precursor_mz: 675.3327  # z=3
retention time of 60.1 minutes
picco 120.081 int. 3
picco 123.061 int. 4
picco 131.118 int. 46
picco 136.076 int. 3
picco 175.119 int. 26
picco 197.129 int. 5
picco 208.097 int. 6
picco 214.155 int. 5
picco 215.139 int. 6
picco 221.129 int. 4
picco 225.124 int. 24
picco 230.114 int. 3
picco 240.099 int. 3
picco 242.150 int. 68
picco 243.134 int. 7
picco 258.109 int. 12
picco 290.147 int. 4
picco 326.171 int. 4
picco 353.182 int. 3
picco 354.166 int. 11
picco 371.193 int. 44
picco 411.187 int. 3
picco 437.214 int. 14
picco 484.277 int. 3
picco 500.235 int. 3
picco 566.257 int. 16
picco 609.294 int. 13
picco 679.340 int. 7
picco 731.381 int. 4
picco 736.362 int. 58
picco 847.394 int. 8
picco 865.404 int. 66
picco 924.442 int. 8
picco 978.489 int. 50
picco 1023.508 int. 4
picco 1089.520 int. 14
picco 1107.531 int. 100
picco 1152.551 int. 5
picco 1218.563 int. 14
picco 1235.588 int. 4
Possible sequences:
1. QSLDDLSIEVSEERFEK | 0.60
Precursor neutral mass: 2022.976 Da
Fragment matches: 120.081 imm F, 924.442 y7, 1023.508 y8, 1152.551 y9
Likely co-fragmented peptide: LQEIEGLEFDR, charge 2, m/z 674.84; its peaks: 175.119 y1, 242.150 b2, 290.147 y2, 371.193 b3, 437.214 y3, 484.277 b4, 566.257 y4, 679.340 y5, 736.362 y6, 865.404 y7, 978.489 y8, 1107.531 y9, 1235.588 y10

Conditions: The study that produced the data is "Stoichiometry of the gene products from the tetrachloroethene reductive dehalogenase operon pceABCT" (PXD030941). This sample is of Dehalobacter restrictus origin. Digestion: trypsin. How were the spectra acquired? On Orbitrap Exploris 480, using HCD.